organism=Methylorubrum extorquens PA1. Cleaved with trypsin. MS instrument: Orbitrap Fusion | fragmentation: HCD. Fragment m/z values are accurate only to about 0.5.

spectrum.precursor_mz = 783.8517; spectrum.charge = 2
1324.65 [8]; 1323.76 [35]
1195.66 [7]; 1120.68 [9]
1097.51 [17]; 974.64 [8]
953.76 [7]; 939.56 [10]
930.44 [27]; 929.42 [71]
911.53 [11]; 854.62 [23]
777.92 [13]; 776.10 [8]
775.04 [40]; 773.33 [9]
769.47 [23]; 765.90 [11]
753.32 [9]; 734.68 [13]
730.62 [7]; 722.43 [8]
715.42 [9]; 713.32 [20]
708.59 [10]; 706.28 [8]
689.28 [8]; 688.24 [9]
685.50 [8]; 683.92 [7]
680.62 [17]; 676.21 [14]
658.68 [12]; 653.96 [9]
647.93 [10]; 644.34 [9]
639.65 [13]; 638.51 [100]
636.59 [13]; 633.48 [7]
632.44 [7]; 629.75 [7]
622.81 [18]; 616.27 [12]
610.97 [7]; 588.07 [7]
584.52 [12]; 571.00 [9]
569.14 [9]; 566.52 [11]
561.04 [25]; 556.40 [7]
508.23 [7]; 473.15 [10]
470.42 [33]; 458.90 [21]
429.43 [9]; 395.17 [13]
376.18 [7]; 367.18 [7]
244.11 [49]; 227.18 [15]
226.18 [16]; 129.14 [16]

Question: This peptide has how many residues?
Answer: A total of 14 residues.

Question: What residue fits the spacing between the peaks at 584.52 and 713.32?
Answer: Difference 128.80, in line with glutamate (E) (residue mass 129.04).

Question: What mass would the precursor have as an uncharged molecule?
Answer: 1565.689 Da [(m/z − 1.00728) × 2].

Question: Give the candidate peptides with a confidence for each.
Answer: SETEHETDPAPEPK
Reliability: 99%

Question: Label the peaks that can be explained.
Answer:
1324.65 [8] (b_12+i); 1323.76 [35] (b_12)
1195.66 [7] (?); 1120.68 [9] (y_10)
1097.51 [17] (b_10); 974.64 [8] (?)
953.76 [7] (?); 939.56 [10] (?)
930.44 [27] (b_8+i); 929.42 [71] (b_8)
911.53 [11] (b_8-H2O); 854.62 [23] (y_8)
777.92 [13] (?); 776.10 [8] (?)
775.04 [40] (parent-H2O(2+)); 773.33 [9] (?)
769.47 [23] (?); 765.90 [11] (?)
753.32 [9] (y_7); 734.68 [13] (?)
730.62 [7] (?); 722.43 [8] (?)
715.42 [9] (?); 713.32 [20] (b_6)
708.59 [10] (?); 706.28 [8] (?)
689.28 [8] (?); 688.24 [9] (?)
685.50 [8] (a_6); 683.92 [7] (?)
680.62 [17] (?); 676.21 [14] (y_12(2+))
658.68 [12] (?); 653.96 [9] (?)
647.93 [10] (?); 644.34 [9] (?)
639.65 [13] (y_6+i); 638.51 [100] (y_6)
636.59 [13] (?); 633.48 [7] (?)
632.44 [7] (?); 629.75 [7] (?)
622.81 [18] (?); 616.27 [12] (?)
610.97 [7] (?); 588.07 [7] (?)
584.52 [12] (b_5); 571.00 [9] (?)
569.14 [9] (?); 566.52 [11] (b_5-H2O)
561.04 [25] (y_10(2+)); 556.40 [7] (a_5)
508.23 [7] (?); 473.15 [10] (?)
470.42 [33] (y_4); 458.90 [21] (?)
429.43 [9] (b_4-H2O); 395.17 [13] (?)
376.18 [7] (?); 367.18 [7] (?)
244.11 [49] (y_2); 227.18 [15] (?)
226.18 [16] (y_2-H2O); 129.14 [16] (y_1-H2O)